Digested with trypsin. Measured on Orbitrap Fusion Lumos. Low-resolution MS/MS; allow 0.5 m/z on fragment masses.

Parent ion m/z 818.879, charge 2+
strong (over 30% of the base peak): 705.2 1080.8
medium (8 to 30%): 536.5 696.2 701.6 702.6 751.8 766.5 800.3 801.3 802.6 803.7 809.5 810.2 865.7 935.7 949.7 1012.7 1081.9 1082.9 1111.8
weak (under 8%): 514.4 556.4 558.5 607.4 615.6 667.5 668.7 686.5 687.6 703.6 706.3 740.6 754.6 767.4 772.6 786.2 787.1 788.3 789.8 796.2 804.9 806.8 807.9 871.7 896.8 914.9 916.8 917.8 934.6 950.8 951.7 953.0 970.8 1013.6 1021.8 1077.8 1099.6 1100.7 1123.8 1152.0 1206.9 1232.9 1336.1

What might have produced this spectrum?
EVPAEVFVVM(+15.99)DDDR
How sure: 0.99
Alternative assignments: n/a

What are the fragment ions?
607.4 b6-H2O, 667.5 y5, 696.2 y12-H2O(2+), 705.2 y12(2+), 766.5 y6, 767.4 y6 iso1, 772.6 b7, 865.7 y7, 871.7 b8, 970.8 b9, 1012.7 y8, 1013.6 y8 iso1, 1111.8 y9, 1232.9 b11

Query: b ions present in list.
b7, b8, b9 and b11.

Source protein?
AAA+ ATPase domain-containing protein (SELMODRAFT_166773, D8QZT4), residues 59 to 72 (not unique: other genes encoding it, 1).

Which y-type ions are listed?
y5, y6, y7, y8, y9 and y12.

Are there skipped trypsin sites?
Missed cleavages: none.